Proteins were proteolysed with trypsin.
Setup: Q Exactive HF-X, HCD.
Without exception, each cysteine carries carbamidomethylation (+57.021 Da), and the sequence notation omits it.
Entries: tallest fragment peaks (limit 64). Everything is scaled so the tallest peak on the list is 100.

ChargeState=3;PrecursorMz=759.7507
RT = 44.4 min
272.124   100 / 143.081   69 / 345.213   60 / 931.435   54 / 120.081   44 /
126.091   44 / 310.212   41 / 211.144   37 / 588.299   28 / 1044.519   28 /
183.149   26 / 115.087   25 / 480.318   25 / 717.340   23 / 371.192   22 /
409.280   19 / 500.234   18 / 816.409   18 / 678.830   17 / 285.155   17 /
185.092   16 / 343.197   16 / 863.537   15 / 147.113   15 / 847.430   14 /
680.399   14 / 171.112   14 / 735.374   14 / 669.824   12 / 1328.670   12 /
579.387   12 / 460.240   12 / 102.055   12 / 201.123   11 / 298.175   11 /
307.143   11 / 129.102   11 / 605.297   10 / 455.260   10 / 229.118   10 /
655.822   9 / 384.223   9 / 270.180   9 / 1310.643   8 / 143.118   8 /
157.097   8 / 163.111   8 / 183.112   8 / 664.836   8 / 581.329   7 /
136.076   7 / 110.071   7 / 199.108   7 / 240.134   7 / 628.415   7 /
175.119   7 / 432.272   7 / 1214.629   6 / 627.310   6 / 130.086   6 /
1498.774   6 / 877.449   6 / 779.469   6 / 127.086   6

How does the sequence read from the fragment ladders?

The uncharged mass of the precursor at m/z 759.7507 (3+) is 2276.230 Da.

y series | from C-terminus | start H2O + H+ (19.018):
y1 147.113: +128.095 = K
y3 345.213: +198.100 = perhaps P + T (order unknown)
y4 460.240: +115.027 = D
y? 588.299: +128.059 = perhaps Q, or A + G (order unknown)
y? 717.340: +129.041 = E
y? 816.409: +99.069 = V
y? 931.435: +115.026 = D
y? 1044.519: +113.084 = L/I
y? 1214.629: +170.110 = perhaps A + V, or G + L/I (order unknown)
y? 1328.670: +114.041 = N
y? 1498.774: +170.104 = perhaps A + V, or G + L/I (order unknown)
MH+ minus the last y ion: 778.46 = residues not identified by this step

Reading the b ions from the N-terminus, with a proton (1.007) as the start:
b2 143.081: +142.074 = maybe A + A
b3 272.124: +129.043 = E
b4 371.192: +99.068 = V
b6 581.329: +210.137 = perhaps L/I + P (order unknown)
b7 680.399: +99.070 = V
b8 779.469: +99.070 = V

Together the steps give <gap 142.074>EV<gap 210.137>VV<gap 170.104>N<gap 170.110>LDVE<gap 128.059>D<gap 198.100>K, with each open stretch written as its mass. Any L could be I.

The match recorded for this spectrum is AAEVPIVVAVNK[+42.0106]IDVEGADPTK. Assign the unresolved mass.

AA accounts for the 142.074 gap (calc. 142.074).
PI accounts for the 210.137 gap (calc. 210.137).
AV accounts for the 170.104 gap (calc. 170.106).
K[+42.0106] accounts for the 170.110 gap (calc. 170.106).
GA accounts for the 128.059 gap (calc. 128.059).
PT accounts for the 198.100 gap (calc. 198.100).
The peptide's calculated mass is 2276.226 Da.

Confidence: 99%
Annotated peaks:
m/z 147.113: y1
m/z 345.213: y3
m/z 460.240: y4
m/z 588.299: y6
m/z 717.340: y7
m/z 816.409: y8
m/z 931.435: y9
m/z 1044.519: y10
m/z 1214.629: y11
m/z 1328.670: y12
m/z 664.836: y12++
m/z 1498.774: y14
m/z 143.081: b2
m/z 272.124: b3
m/z 371.192: b4
m/z 581.329: b6
m/z 680.399: b7
m/z 779.469: b8
m/z 129.102: y1-H2O
m/z 130.086: y1-NH3
m/z 115.087: a2
m/z 343.197: a4
m/z 171.112: int(VA)
m/z 183.149: int(PI-CO)
m/z 199.108: int(PT)
m/z 201.123: int(EV-CO)
m/z 211.144: int(PI)
m/z 229.118: int(EV)
m/z 270.180: int(VVA)
m/z 285.155: int(NK[+42.0106])
m/z 310.212: int(VPI)
m/z 384.223: int(VNK[+42.0106])
m/z 409.280: int(VPIV)
m/z 455.260: int(AVNK[+42.0106])
m/z 480.318: int(PIVVA)
m/z 579.387: int(PIVVAV)
m/z 102.055: Imm-E
m/z 126.091: Imm-K(ac)-NH3
m/z 143.118: Imm-K(ac)